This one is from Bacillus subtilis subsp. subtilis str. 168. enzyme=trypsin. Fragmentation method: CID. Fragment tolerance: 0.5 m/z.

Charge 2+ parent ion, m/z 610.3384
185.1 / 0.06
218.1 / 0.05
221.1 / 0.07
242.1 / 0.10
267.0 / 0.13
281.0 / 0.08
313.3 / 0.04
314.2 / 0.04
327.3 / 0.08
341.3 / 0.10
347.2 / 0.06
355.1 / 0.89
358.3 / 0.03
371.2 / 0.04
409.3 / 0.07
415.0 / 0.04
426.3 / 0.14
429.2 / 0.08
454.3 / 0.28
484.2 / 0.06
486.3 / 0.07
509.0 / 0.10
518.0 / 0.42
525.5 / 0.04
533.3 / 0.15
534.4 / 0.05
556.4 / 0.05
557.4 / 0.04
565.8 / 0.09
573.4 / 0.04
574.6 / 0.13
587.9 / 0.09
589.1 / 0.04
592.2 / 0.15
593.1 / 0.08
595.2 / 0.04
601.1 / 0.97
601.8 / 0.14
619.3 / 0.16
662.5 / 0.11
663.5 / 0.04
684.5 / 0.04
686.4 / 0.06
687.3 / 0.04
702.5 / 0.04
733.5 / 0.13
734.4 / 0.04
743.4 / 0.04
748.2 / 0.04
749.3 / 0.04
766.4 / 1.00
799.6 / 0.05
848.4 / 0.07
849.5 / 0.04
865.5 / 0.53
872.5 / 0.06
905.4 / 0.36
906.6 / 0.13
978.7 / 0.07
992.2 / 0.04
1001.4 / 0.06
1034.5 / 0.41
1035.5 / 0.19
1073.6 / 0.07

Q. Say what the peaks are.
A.
518.0	y(4)
619.3	y(5) +T
766.4	y(6) +F
865.5	y(7) +V
978.7	y(8) +L
525.5	y(9)^2 +A
242.1	b(3) +LGA
355.1	b(4) +L
454.3	b(5) +V
702.5	b(7) +FT
1073.6	b(10) +NEQ
748.2	y(6)-H2O
848.4	y(7)-NH3
684.5	b(7)-H2O
799.6	b(8)-NH3
327.3	a(4)
426.3	a(5)
573.4	a(6)
601.1	parent-H2O^2
849.5	y(7)-NH3 iso1

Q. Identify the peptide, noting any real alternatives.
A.
  LGALVFTNEQK (99%)

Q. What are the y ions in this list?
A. y4, y5, y6, y7, y8 and y9.

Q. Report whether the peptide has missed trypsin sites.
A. No missed sites.

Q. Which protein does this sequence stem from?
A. Dephospho-CoA kinase (coaE, O34932), residues 70 to 80.

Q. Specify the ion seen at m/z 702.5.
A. m/z 702.5 is due to b(7), that is, the first 7 residues (LGALVFT), charge 1+.